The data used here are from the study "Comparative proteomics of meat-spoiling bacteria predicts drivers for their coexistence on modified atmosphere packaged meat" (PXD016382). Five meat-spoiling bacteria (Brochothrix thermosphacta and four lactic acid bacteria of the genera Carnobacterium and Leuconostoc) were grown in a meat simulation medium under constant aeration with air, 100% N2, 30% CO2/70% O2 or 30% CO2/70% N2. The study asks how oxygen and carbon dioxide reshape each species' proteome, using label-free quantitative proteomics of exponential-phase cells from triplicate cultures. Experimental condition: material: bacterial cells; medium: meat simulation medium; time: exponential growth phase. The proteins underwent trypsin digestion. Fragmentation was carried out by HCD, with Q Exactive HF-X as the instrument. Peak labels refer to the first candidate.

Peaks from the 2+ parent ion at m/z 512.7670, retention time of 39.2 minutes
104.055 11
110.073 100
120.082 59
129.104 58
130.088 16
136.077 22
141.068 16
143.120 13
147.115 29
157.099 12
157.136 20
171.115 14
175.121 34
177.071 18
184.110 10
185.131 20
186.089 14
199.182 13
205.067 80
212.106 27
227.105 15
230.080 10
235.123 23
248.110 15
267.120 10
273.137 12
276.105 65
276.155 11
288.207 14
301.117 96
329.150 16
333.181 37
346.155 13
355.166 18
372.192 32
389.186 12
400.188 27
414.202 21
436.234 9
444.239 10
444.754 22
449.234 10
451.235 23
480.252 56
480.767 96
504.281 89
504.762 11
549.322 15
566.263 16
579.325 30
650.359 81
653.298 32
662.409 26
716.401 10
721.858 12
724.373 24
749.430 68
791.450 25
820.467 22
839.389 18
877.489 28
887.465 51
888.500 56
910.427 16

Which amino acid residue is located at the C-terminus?
Lysine, K.

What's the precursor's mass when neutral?
Take the m/z, subtract 1.00728, multiply what remains by 2, and you get 1023.519 Da.

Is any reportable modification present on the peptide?
Yes, the following: oxidation on M1.

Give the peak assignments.
y1 = 147.115, y2 = 276.155, y3 = 333.181, y4 = 480.252, y5 = 579.325, y6 = 650.359, y7 = 749.430, y8 = 820.467, y9 = 877.489, b2 = 205.067, b3 = 276.105, y1-H2O = 129.104, y1-NH3 = 130.088, b2-CH4SO = 141.068, b3-CH4SO = 212.106, a2 = 177.071, a3 = 248.110, p-CH4SO^2+ = 480.767, imm(M) = 104.055, imm(F) = 120.082

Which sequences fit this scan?
M(ox)GAVAVFGEK [99%]
Another precursor seems to contribute: HPEIIFGGR [z=2] - y1 = 175.121, b2 = 235.123, y4 = 436.234, y5 = 549.322, y6 = 662.409, y7 = 791.450, y8 = 888.500